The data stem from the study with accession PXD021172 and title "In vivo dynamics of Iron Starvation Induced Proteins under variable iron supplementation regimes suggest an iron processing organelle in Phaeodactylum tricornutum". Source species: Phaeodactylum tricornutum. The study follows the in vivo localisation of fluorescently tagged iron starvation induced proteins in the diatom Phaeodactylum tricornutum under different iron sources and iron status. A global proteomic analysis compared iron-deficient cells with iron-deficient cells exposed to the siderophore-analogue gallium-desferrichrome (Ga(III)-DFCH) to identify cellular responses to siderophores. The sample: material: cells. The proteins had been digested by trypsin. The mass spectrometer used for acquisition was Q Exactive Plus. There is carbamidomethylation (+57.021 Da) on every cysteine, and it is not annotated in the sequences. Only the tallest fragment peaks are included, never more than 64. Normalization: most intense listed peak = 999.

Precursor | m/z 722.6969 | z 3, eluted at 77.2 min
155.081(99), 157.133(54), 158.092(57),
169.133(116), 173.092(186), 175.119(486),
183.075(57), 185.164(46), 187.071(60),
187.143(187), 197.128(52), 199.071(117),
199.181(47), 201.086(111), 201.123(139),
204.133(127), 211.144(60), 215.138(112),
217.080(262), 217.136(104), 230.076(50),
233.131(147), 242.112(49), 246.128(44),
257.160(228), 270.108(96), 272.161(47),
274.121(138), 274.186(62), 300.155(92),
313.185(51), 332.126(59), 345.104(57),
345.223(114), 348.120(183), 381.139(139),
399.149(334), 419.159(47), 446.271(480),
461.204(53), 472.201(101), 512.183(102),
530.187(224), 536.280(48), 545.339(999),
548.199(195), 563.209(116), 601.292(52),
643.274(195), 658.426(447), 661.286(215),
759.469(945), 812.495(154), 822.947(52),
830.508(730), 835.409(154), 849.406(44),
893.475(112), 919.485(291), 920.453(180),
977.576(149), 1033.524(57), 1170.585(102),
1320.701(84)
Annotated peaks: 175.119 = y1; 274.186 = y2; 345.223 = y3; 545.339 = y5; 658.426 = y6; 759.469 = y7; 830.508 = y8; 977.576 = y9; 201.086 = b2; 548.199 = b5; 661.286 = b6; 158.092 = y1-NH3; 257.160 = y2-NH3; 812.495 = y8-H2O; 183.075 = b2-H2O; 530.187 = b5-H2O; 643.274 = b6-H2O; 173.092 = a2; 187.071 = internal AD; 187.143 = internal TI-CO; 197.128 = internal TI-H2O; 201.123 = internal IS; 215.138 = internal TI; 230.076 = internal DN; 272.161 = internal ISA; 300.155 = internal LAD; 345.104 = internal DDN; 348.120 = internal AEM[Oxidation]; 419.159 = internal AAEM[Oxidation]; 461.204 = internal AEM[Oxidation]I
First choice: EAAEM[Oxidation]ILADDNFATIISAVR
Probability correct: 99%
Modified residues: oxidation on M5 | Formula: C93H152N24O33S | Calculated monoisotopic mass: 2165.0674 Da | Mass error: +0.7 ppm | Bonds covered: 11 of 19 | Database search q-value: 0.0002 | Source protein: Cation-transporting P-type ATPase N-terminal domain-containing protein (PHATRDRAFT_23629, B7GCD8) | Protein's organism: Phaeodactylum tricornutum | Precursor neutral mass: 2165.069 Da | Stretches of unproven order: E1-A2, A3-M5, L7-N11, I16-S17